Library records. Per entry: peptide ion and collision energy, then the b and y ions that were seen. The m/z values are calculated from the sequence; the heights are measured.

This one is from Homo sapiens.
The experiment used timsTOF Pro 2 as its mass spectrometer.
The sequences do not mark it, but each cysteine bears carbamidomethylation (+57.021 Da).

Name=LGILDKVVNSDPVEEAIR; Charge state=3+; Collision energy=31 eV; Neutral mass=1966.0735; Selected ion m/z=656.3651
| 质荷比 | 相对强度 | 归属 |
| ---: | ---: | ---: |
| 284.197 | 65 | b3 |
| 359.240 | 61 | y3 |
| 397.281 | 27 | b4 |
| 407.227 | 100 | y7^2+ |
| 464.740 | 58 | y8^2+ |
| 476.795 | 61 | b9^2+ |
| 488.283 | 31 | y4 |
| 512.308 | 26 | b5 |
| 520.311 | 46 | b10^2+ |
| 565.278 | 80 | y10^2+ |
| 577.824 | 69 | b11^2+ |
| 617.325 | 32 | y5 |
| 640.403 | 54 | b6 |
| 716.394 | 56 | y6 |
| 728.394 | 51 | y13^2+ |
| 739.471 | 63 | b7 |
| 740.406 | 74 | b14^2+ |
| 785.907 | 78 | y14^2+ |
| 813.446 | 78 | y7 |
| 838.540 | 43 | b8 |
| 842.449 | 85 | y15^2+ |
| 896.988 | 67 | b17^2+ |
| 898.991 | 54 | y16^2+ |
| 927.502 | 51 | y17^2+ |
| 928.473 | 29 | y8 |
| 952.583 | 33 | b9 |
| 1015.505 | 23 | y9 |
| 1039.615 | 71 | b10 |
| 1129.548 | 35 | y10 |
| 1154.642 | 47 | b11 |
| 1228.617 | 37 | y11 |
//

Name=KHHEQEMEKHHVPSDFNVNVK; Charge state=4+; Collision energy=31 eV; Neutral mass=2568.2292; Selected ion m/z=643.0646
| 质荷比 | 相对强度 | 归属 |
| ---: | ---: | ---: |
| 266.161 | 98 | b2 |
| 510.261 | 91 | y9^2+ |
| 525.227 | 100 | b8^2+ |
| 573.336 | 43 | y5 |
| 589.275 | 37 | b9^2+ |
| 628.325 | 24 | y11^2+ |
| 726.333 | 62 | b11^2+ |
| 775.868 | 84 | b12^2+ |
| 835.431 | 87 | y7 |
| 890.944 | 68 | y15^2+ |
| 920.404 | 71 | b7 |
| 922.463 | 78 | y8 |
| 1019.494 | 42 | y17^2+ |
| 1019.516 | 54 | y9 |
//

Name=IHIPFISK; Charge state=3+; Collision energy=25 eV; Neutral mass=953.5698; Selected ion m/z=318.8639
| 质荷比 | 相对强度 | 归属 |
| ---: | ---: | ---: |
| 234.145 | 100 | y2 |
| 352.721 | 10 | y6^2+ |
| 364.234 | 72 | b3 |
| 494.297 | 68 | y4 |
| 591.350 | 86 | y5 |
//

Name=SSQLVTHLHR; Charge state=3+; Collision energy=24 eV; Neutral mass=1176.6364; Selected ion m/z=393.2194
| 质荷比 | 相对强度 | 归属 |
| ---: | ---: | ---: |
| 303.130 | 46 | b3 |
| 312.178 | 62 | y2 |
| 381.722 | 67 | y6^2+ |
| 425.262 | 33 | y3 |
| 438.264 | 55 | y7^2+ |
| 545.809 | 100 | y9^2+ |
| 562.321 | 79 | y4 |
| 663.369 | 23 | y5 |
| 762.437 | 77 | y6 |
| 875.521 | 48 | y7 |
//

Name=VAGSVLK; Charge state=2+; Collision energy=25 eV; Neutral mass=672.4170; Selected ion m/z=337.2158
| 质荷比 | 相对强度 | 归属 |
| ---: | ---: | ---: |
| 260.197 | 5 | y2 |
| 315.166 | 10 | b4 |
| 446.297 | 16 | y4 |
| 503.319 | 96 | y5 |
| 574.356 | 100 | y6 |
//

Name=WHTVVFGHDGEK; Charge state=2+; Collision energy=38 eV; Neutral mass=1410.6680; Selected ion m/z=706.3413
| 质荷比 | 相对强度 | 归属 |
| ---: | ---: | ---: |
| 324.146 | 94 | b2 |
| 425.193 | 62 | b3 |
| 448.204 | 53 | y4 |
| 524.262 | 21 | b4 |
| 585.263 | 73 | y5 |
| 642.284 | 34 | y6 |
| 789.353 | 50 | y7 |
| 888.421 | 49 | y8 |
| 987.489 | 52 | y9 |
| 1088.537 | 18 | y10 |
| 1265.570 | 100 | b11 |
//

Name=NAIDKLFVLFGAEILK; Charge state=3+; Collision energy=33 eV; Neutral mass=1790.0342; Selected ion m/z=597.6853
| 质荷比 | 相对强度 | 归属 |
| ---: | ---: | ---: |
| 260.197 | 85 | y2 |
| 299.171 | 17 | b3 |
| 373.281 | 31 | y3 |
| 502.324 | 42 | y4 |
| 542.293 | 79 | b5 |
| 573.361 | 58 | y5 |
| 581.337 | 44 | b10^2+ |
| 630.382 | 57 | y6 |
| 655.377 | 87 | b6 |
| 766.430 | 43 | b14^2+ |
| 777.451 | 100 | y7 |
| 802.446 | 58 | b7 |
| 803.484 | 73 | y14^2+ |
| 890.535 | 45 | y8 |
| 901.514 | 58 | b8 |
| 989.603 | 52 | y9 |
| 1014.598 | 40 | b9 |
| 1136.671 | 51 | y10 |
//

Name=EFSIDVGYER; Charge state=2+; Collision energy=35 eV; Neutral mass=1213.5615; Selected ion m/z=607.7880
| 质荷比 | 相对强度 | 归属 |
| ---: | ---: | ---: |
| 277.118 | 24 | b2 |
| 304.162 | 7 | y2 |
| 364.150 | 13 | b3 |
| 467.225 | 12 | y3 |
| 524.246 | 14 | y4 |
| 592.261 | 12 | b5 |
| 623.315 | 34 | y5 |
| 738.342 | 100 | y6 |
| 748.351 | 8 | b7 |
| 851.426 | 18 | y7 |
| 938.458 | 47 | y8 |
| 1085.526 | 6 | y9 |
//

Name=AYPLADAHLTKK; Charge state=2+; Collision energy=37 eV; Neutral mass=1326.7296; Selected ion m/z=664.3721
| 质荷比 | 相对强度 | 归属 |
| ---: | ---: | ---: |
| 332.160 | 52 | b3 |
| 376.255 | 50 | y3 |
| 697.436 | 100 | y6 |
| 702.346 | 44 | b7 |
| 812.462 | 28 | y7 |
| 883.500 | 27 | y8 |
| 996.584 | 65 | y9 |
| 1093.636 | 55 | y10 |
//

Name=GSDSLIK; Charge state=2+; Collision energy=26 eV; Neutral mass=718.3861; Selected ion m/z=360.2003
| 质荷比 | 相对强度 | 归属 |
| ---: | ---: | ---: |
| 260.197 | 85 | y2 |
| 373.281 | 48 | y3 |
| 460.313 | 44 | y4 |
| 575.340 | 100 | y5 |
| 662.372 | 40 | y6 |
//

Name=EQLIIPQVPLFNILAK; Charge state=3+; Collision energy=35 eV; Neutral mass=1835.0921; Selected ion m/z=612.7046
| 质荷比 | 相对强度 | 归属 |
| ---: | ---: | ---: |
| 458.287 | 93 | y8^2+ |
| 484.277 | 73 | b4 |
| 597.361 | 48 | b5 |
| 705.429 | 50 | y6 |
| 818.513 | 58 | y7 |
| 822.472 | 17 | b7 |
| 915.566 | 48 | y8 |
| 1014.635 | 100 | y9 |
//

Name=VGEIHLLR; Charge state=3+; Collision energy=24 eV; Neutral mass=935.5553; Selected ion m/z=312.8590
| 质荷比 | 相对强度 | 归属 |
| ---: | ---: | ---: |
| 269.677 | 100 | y4^2+ |
| 288.203 | 64 | y2 |
| 401.287 | 100 | y3 |
| 538.346 | 42 | y4 |
| 651.430 | 35 | y5 |
| 780.473 | 22 | y6 |
//

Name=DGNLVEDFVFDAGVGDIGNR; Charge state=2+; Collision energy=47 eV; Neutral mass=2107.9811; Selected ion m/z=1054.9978
| 质荷比 | 相对强度 | 归属 |
| ---: | ---: | ---: |
| 287.099 | 38 | b3 |
| 346.183 | 36 | y3 |
| 400.183 | 100 | b4 |
| 459.267 | 68 | y4 |
| 499.251 | 46 | b5 |
| 574.294 | 29 | y5 |
| 628.294 | 31 | b6 |
| 631.316 | 75 | y6 |
| 730.384 | 57 | y7 |
| 743.321 | 51 | b7 |
| 787.406 | 61 | y8 |
| 858.443 | 78 | y9 |
| 890.389 | 42 | b8 |
| 973.470 | 43 | y10 |
| 989.457 | 26 | b9 |
| 1120.538 | 69 | y11 |
| 1136.526 | 21 | b10 |
| 1219.607 | 44 | y12 |
| 1251.553 | 4 | b11 |
| 1322.590 | 25 | b12 |
| 1366.675 | 21 | y13 |
| 1379.611 | 4 | b13 |
| 1481.702 | 13 | y14 |
| 1610.745 | 9 | y15 |
//